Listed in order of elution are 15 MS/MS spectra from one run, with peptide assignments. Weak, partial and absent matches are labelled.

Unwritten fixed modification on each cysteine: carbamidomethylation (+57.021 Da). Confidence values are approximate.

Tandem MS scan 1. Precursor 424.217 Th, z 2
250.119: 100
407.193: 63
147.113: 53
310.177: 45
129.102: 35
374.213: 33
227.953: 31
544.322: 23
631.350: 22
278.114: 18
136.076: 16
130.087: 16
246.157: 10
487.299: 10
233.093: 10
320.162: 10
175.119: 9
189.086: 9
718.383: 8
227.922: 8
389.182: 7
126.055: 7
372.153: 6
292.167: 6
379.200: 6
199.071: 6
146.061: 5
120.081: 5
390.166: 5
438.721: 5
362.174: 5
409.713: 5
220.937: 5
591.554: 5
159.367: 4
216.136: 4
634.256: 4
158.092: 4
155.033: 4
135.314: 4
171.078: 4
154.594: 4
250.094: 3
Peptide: ESSGLQAR
Probability correct: 0.99
Precursor neutral mass: 846.419 Da
Peak labels:
158.092 y1-NH3
175.119 y1
189.086 a2
199.071 b2-H2O
246.157 y2
374.213 y3
487.299 y4
544.322 y5
631.350 y6
718.383 y7

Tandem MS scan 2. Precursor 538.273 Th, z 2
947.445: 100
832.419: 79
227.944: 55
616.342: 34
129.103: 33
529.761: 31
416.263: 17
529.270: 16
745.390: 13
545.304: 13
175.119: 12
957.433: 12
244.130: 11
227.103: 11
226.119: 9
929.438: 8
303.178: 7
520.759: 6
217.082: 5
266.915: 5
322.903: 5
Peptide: KDPSQTQGSK
Probability correct: 0.80
Next best: none of these - 0.20
Precursor neutral mass: 1074.531 Da
Peak labels:
129.103 y1-H2O
226.119 b2-H2O
227.103 b2-NH3
244.130 b2
529.270 parent-H2O^2
529.761 parent-NH3^2
832.419 y8
929.438 b9
947.445 y9

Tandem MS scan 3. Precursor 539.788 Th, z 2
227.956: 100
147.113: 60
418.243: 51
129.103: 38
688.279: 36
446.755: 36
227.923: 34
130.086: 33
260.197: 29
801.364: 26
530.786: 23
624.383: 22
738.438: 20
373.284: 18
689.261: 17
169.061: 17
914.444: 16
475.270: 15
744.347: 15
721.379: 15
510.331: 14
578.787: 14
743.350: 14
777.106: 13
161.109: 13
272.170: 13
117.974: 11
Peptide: EGGPNNHLLK
Probability correct: 0.99
Precursor neutral mass: 1077.561 Da
Peak labels:
129.103 y1-H2O
130.086 y1-NH3
147.113 y1
169.061 b2-H2O
260.197 y2
373.284 y3
418.243 y7^2
446.755 y8^2
475.270 y9^2
510.331 y4
530.786 parent-H2O^2
624.383 y5
688.279 b7-H2O
689.261 b7-NH3
738.438 y6
801.364 b8-H2O
914.444 b9-H2O

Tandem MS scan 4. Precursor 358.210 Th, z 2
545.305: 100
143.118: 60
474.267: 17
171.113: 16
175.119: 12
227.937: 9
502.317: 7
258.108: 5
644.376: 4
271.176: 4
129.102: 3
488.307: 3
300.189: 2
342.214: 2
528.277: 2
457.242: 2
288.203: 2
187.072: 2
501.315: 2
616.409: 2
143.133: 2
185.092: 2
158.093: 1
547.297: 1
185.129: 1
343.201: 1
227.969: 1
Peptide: AVADAIR
Probability correct: 0.85
Next best: none of these - 0.15
Precursor neutral mass: 714.405 Da
Peak labels:
143.118 a2
158.093 y1-NH3
171.113 b2
175.119 y1
185.129 AI internal
187.072 AD internal
258.108 ADA internal
271.176 y2-NH3
288.203 y2
342.214 y3-NH3
457.242 y4-NH3
474.267 y4
528.277 y5-NH3
545.305 y5
644.376 y6

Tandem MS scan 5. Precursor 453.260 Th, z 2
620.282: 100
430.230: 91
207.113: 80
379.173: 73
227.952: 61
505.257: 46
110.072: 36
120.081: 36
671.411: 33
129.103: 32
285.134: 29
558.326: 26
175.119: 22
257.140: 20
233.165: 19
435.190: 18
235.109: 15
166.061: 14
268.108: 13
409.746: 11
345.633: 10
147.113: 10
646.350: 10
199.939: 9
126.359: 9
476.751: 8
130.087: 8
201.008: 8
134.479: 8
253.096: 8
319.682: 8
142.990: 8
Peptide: SFLKPGEK
Probability correct: 0.90
Precursor neutral mass: 904.505 Da
Peak labels:
120.081 imm(F)
129.103 y1-H2O
130.087 y1-NH3
147.113 y1
207.113 a2
235.109 b2
409.746 y7^2
430.230 y4
558.326 y5
671.411 y6

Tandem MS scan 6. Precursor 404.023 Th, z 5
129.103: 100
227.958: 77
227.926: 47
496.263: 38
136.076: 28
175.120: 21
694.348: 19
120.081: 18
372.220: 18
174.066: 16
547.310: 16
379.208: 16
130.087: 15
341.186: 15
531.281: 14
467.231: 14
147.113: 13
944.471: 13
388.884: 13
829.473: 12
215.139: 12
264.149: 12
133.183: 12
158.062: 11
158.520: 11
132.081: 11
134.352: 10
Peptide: unknown
Precursor neutral mass: 2015.079 Da

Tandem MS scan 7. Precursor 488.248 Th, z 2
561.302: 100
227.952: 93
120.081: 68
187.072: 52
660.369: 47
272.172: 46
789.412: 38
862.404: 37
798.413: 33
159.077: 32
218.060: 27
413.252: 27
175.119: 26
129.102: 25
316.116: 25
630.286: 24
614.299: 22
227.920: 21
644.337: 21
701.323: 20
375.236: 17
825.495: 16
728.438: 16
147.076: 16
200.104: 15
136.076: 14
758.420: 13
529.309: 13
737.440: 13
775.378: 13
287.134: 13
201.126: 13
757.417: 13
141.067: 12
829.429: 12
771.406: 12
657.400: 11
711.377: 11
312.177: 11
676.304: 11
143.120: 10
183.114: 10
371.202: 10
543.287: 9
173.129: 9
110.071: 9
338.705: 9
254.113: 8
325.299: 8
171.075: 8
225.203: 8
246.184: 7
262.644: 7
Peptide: no reliable match
Precursor neutral mass: 974.481 Da
Seems to contain ions of: GEEVGELSR (2+), giving y1 175.119, b2 187.072, b3 316.116, y3 375.236, y5 561.302, y6 660.369, y7 789.412

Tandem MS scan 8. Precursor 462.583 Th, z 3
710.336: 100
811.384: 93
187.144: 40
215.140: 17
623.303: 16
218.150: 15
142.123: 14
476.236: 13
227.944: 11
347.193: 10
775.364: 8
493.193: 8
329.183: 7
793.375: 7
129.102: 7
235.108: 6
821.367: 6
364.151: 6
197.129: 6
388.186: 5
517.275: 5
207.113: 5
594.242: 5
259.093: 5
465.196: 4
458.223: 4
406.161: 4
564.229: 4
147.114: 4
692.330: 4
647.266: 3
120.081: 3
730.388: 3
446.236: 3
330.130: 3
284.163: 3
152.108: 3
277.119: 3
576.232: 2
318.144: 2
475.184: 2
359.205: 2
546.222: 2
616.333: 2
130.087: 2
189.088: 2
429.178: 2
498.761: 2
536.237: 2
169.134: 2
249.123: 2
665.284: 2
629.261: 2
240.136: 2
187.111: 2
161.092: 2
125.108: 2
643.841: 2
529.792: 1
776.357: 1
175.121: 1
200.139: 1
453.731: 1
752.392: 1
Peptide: VDLAEKNVASPSR
Probability correct: 0.80
Next best: none of these - 0.20
Precursor neutral mass: 1384.727 Da
Peak labels:
175.121 y1
187.111 a2
359.205 y3
446.236 y4
517.275 y5
529.792 y10^2
643.841 y12^2
730.388 y7
752.392 b7-H2O

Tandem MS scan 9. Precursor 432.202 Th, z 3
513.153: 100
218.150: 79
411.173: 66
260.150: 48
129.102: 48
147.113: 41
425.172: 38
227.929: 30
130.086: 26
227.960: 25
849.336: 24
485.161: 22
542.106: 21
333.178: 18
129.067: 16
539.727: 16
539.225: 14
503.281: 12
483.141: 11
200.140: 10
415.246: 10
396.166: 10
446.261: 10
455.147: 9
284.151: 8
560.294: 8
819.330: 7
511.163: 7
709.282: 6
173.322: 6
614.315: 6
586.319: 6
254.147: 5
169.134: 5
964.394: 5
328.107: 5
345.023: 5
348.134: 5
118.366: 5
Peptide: unknown
Precursor neutral mass: 1293.584 Da

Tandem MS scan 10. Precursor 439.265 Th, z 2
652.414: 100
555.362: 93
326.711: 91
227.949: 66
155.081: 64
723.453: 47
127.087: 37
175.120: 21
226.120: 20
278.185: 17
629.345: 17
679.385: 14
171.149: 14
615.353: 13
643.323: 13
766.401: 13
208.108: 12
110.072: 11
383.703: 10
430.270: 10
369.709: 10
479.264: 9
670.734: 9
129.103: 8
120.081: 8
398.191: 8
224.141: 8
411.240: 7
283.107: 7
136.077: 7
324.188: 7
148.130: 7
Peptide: GPAPPLAVR
Probability correct: 0.65
Next best: none of these - 0.35
Precursor neutral mass: 876.515 Da
Peak labels:
127.087 a2
155.081 b2
175.120 y1
208.108 b3-H2O
226.120 b3
278.185 y5^2
326.711 y6^2
555.362 y5
652.414 y6
723.453 y7

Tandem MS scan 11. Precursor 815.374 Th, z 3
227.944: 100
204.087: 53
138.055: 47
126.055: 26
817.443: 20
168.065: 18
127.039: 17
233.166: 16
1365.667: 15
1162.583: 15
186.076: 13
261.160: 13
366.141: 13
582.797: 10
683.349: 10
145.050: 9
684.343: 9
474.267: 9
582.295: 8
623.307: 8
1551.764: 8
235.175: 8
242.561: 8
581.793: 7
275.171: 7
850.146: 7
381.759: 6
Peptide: unassigned
Precursor neutral mass: 2443.100 Da

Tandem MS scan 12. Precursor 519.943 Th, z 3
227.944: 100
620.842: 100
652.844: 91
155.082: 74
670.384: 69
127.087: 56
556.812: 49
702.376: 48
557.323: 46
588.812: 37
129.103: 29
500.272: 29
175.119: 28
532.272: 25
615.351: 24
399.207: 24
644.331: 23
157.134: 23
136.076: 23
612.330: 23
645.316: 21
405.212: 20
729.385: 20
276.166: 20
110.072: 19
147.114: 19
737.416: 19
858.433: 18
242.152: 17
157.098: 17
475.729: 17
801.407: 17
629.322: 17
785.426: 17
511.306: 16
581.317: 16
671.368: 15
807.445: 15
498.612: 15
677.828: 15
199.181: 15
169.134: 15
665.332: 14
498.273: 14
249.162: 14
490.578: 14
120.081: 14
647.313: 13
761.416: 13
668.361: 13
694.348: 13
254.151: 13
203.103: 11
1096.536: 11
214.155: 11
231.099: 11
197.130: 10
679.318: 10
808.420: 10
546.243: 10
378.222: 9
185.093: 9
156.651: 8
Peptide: GPVQLIQQSEM[Oxidation]RR
Probability correct: 0.85
Next best: none of these - 0.15
Precursor neutral mass: 1556.807 Da
Peak labels:
127.087 a2
155.082 b2
175.119 y1
254.151 b3
475.729 y7^2
498.612 parent-CH4SO^3
500.272 y8-CH4SO^2
532.272 y8^2
556.812 y9-CH4SO^2
588.812 y9^2
620.842 y10-CH4SO^2
644.331 y10-NH3^2
652.844 y10^2
702.376 y11^2
Probable second peptide in the scan: SPEFTHENPLETR (3+), giving b2 185.093, y2 276.166, y3 405.212, y5 615.351, y7 858.433, y9 1096.536

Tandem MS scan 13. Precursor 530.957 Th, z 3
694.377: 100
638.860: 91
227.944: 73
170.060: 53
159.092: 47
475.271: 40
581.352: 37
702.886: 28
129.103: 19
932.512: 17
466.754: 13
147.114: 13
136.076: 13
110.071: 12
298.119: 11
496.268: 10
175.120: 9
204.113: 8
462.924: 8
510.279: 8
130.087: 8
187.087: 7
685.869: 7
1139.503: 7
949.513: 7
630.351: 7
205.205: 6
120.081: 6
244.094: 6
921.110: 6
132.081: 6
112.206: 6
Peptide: WQDVLPVTRPHSR
Probability correct: 0.98
Precursor neutral mass: 1589.849 Da
Peak labels:
110.071 imm(H)
159.092 imm(W)
175.120 y1
244.094 QD internal
298.119 b2-NH3
466.754 y8-NH3^2
475.271 y8^2
496.268 y4
581.352 y10^2
630.351 y11-NH3^2
638.860 y11^2
694.377 y12-NH3^2
702.886 y12^2
932.512 y8-NH3

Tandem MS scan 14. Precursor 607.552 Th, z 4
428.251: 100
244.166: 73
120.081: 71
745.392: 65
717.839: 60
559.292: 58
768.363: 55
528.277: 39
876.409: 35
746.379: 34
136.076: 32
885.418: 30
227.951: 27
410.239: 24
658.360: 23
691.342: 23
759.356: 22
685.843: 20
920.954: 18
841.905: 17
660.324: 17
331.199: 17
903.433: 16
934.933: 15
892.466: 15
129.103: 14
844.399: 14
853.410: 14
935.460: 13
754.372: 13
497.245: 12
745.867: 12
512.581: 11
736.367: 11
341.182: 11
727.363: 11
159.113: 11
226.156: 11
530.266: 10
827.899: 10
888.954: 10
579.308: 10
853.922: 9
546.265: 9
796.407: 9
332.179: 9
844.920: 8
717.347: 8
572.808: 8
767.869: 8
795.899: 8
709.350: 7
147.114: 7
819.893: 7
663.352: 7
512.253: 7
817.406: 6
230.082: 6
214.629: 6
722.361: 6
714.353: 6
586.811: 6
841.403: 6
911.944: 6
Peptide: unidentified
Precursor neutral mass: 2426.179 Da

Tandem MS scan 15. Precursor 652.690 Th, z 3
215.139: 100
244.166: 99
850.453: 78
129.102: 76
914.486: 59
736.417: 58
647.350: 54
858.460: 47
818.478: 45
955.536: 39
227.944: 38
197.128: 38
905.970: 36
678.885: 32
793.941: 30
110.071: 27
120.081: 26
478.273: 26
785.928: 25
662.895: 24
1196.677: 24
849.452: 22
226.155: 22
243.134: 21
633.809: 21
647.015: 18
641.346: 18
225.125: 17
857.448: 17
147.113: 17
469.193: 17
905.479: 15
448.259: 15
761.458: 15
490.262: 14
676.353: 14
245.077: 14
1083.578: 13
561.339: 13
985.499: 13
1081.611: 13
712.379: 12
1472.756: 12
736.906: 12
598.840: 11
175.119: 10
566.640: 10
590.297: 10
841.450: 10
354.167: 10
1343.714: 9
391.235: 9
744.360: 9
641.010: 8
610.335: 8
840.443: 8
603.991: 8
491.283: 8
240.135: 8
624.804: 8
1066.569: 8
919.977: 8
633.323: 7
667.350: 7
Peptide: KQEVDLQQLIRDSVER
Probability correct: 0.90
Precursor neutral mass: 1955.048 Da
Peak labels:
120.081 b2-H2O^2
175.119 y1
240.135 b2-NH3
490.262 y4
647.015 parent-NH3^3
678.885 y11^2
744.360 y6-NH3
785.928 y13^2
841.450 b7
850.453 y14^2
857.448 y7-NH3
905.479 y15-H2O^2
905.970 y15-NH3^2
914.486 y15^2
Probable second peptide in the scan: ELEDFKLQHGSILGFPK (3+), giving y1 147.113, b2 243.134, y2 244.166, y3 391.235, y4 448.259, y5 561.339, y7 761.458, y8 818.478, y9 955.536, y11 1196.677

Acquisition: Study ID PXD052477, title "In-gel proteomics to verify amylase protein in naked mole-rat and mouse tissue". Organisms in this study: Mus musculus and Heterocephalus glaber. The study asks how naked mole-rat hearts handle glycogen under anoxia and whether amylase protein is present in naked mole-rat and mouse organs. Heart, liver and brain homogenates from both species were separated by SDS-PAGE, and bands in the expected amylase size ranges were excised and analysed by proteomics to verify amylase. The sample: extract: in-gel tryptic digest. Protein cleavage by trypsin. The instrument in this experiment was Orbitrap Exploris 480; ions were fragmented by HCD.